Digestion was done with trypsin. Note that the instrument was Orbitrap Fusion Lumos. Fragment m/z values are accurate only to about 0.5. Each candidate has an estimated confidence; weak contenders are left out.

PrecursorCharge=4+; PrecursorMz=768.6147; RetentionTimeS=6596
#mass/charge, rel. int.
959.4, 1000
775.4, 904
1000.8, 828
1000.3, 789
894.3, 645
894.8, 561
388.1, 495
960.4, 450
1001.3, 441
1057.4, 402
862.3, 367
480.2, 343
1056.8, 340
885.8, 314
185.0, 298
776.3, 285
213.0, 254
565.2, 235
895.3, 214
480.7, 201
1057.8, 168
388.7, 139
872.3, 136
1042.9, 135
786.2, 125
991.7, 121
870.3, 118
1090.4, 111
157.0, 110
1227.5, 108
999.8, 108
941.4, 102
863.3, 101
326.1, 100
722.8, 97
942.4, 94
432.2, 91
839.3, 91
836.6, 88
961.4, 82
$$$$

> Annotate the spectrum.
mz,ion
157.0,y(1)-H2O
326.1,b(3)-NH3
388.1,y(6)++
480.2,y(8)++
565.2,y(4)
722.8,b(12)++
775.4,y(6)
776.3,y(6) iso1
786.2,b(13)++
836.6,b(22)+++ or b(14)++
862.3,y(7)
863.3,y(7) iso1
870.3,b(7)
872.3,y(15)++
894.3,b(15)++
941.4,y(8)-H2O
959.4,y(8)
960.4,y(8) iso1
991.7,y(17)++ or b(17)-H2O++
1000.8,b(17)++
1057.4,b(18)++
1090.4,b(9)
1227.5,b(10)

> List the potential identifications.
NEVERIEGYHTDQTDPDLPSPLFNER
Certainty: 99%